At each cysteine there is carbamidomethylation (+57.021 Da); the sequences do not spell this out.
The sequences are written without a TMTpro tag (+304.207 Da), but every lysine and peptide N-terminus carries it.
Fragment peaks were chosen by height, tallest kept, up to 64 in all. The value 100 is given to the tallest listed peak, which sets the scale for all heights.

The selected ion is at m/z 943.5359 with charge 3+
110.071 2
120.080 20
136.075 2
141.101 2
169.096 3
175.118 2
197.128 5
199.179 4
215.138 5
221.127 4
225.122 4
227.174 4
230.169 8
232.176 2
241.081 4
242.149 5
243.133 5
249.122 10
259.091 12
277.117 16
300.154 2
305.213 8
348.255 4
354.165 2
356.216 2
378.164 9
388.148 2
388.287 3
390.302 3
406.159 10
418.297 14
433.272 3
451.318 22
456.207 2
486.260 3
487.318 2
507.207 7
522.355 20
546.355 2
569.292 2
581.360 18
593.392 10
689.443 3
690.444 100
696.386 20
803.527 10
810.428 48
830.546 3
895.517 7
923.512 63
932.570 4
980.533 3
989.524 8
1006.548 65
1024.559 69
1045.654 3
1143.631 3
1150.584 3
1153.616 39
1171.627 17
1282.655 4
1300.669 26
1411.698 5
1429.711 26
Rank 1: LYN(deam)NITFEELGALLEIPAAK
Estimated confidence: very high
Other contenders: none
Mods: deamidation on N3 | Theoretical neutral mass: 2827.5868 Da | Error: -0.3 ppm | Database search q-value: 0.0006 | Organism: Mus musculus | Stretches of unproven order: L10-L13
Explained peaks: [(120.080, "imm(F)"), (136.075, "imm(Y)"), (141.101, "internal PA-CO"), (169.096, "internal PA"), (197.128, "internal IT-H2O"), (199.179, "internal LL-CO"), (215.138, "internal IT"), (221.127, "internal TF-CO"), (225.122, "internal EL-H2O"), (227.174, "internal LL"), (241.081, "internal EE-H2O"), (242.149, "internal LGA"), (243.133, "internal EL"), (249.122, "internal TF"), (259.091, "internal EE"), (277.117, "internal FE"), (300.154, "internal ELG"), (305.213, "intact tag"), (356.216, "internal LLE"), (378.164, "internal TFE"), (388.148, "internal FEE-H2O"), (390.302, "a1"), (406.159, "internal FEE"), (418.297, "b1"), (451.318, "y1"), (507.207, "internal TFEE"), (522.355, "y2"), (581.360, "b2"), (593.392, "y3"), (690.444, "y4"), (696.386, "b3"), (803.527, "y5"), (810.428, "b4"), (895.517, "a5"), (923.512, "b5"), (932.570, "y6"), (1006.548, "b6-H2O"), (1024.559, "b6"), (1045.654, "y7"), (1143.631, "a7"), (1153.616, "b7-H2O"), (1171.627, "b7"), (1282.655, "b8-H2O"), (1300.669, "b8"), (1411.698, "b9-H2O"), (1429.711, "b9")]

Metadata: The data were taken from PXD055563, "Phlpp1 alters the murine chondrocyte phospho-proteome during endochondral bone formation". The analysed material came from Mus musculus. Experimental condition: material: chondrocytes; extract: total protein (unenriched); fraction: 11. Protease: trypsin. Mass spectrometer: Orbitrap Fusion Lumos.